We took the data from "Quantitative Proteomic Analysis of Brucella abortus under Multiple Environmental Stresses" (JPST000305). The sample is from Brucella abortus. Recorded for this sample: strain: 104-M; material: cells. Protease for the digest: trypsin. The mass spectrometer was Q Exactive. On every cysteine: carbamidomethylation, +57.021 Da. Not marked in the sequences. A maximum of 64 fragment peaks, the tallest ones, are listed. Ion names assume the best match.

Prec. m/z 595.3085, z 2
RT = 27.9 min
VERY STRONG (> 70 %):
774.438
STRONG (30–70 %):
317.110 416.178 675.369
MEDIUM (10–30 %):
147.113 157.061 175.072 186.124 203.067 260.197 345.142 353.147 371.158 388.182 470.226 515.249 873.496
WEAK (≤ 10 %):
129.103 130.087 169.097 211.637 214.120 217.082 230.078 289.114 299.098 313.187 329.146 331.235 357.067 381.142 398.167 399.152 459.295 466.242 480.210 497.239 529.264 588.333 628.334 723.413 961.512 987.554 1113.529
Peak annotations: 774.44 y7; 675.37 y6; 317.11 b3; 416.18 b4; 186.12 internal-NV-CO; 203.07 b2; 388.18 a4; 345.14 internal-SEQ; 515.25 b5; 260.20 y2; 175.07 a2; 147.11 y1; 331.24 y3; 459.30 y4; 987.55 y9; 588.33 y5; 398.17 b4-H2O; 299.10 b3-H2O; 230.08 internal-DN; 214.12 internal-NV; 289.11 a3; 497.24 b5-H2O; 329.15 internal-DNV; 313.19 internal-NVV; 130.09 y1-NH3; 129.10 y1-H2O; 399.15 b4-NH3; 217.08 internal-SE
Rank 1: SDNVVSEQAIK (0.99)
Precursor mass error: +3.2 ppm
Intensity explained: 82%
Backbone bonds with an ion: 9 of 10
Source protein: NADH-ubiquinone oxidoreductase 39 kd subunit (BAB2_1002, Q2YJP7)
Residues: 280-290
Protein's organism: Brucella abortus
Measured neutral mass: 1188.602 Da
Residues whose order the peaks leave open: S1-D2